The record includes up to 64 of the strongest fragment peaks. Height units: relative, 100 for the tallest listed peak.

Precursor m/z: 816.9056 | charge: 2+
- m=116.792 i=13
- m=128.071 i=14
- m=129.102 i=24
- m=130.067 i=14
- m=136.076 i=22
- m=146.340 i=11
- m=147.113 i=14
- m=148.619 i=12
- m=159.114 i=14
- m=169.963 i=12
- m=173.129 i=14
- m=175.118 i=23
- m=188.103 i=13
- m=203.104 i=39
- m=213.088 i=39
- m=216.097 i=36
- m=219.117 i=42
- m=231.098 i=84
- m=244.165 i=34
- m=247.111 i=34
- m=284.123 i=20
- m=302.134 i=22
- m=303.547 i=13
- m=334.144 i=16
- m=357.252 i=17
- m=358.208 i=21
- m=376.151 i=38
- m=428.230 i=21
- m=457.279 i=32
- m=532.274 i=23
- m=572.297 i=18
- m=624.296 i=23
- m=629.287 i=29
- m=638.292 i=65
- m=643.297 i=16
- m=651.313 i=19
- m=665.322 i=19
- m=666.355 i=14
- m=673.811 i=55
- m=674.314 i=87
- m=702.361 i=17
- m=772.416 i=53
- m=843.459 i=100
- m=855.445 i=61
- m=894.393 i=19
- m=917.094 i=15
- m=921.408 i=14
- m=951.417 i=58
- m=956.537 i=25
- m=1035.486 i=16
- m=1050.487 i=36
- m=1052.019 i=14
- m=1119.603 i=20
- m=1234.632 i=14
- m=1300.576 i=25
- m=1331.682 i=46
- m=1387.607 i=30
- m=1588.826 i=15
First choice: TEAPDYLATVDVNPK
How sure: very strong
Formula: C72H113N17O26 | Monoisotopic mass: 1631.8043 Da | Matched intensity: 39% | Backbone bonds with an ion: 11 of 14 | Taxon: Bos taurus | Measured neutral mass: 1631.797 Da | Order not fixed by the main ion series: T1-E2, T9-D11
Assigned peaks: 129.102 -> y1-18; 136.076 -> imm. Y; 147.113 -> y1; 203.104 -> a2; 213.088 -> b2-18; 231.098 -> b2; 244.165 -> y2; 284.123 -> b3-18; 302.134 -> b3; 358.208 -> y3; 376.151 -> internal-PDY; 457.279 -> y4; 772.416 -> y7; 843.459 -> y8; 956.537 -> y9; 1119.603 -> y10; 1234.632 -> y11; 1331.682 -> y12

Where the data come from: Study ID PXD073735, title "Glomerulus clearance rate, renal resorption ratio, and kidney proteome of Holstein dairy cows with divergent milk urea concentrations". The sample was taken from Bos taurus. Conditions of this sample: strain: German Holstein; material: kidney cortex and medulla; medium: total mixed ration, 15% crude protein. The digestion used trypsin. Source instrument: Q Exactive HF.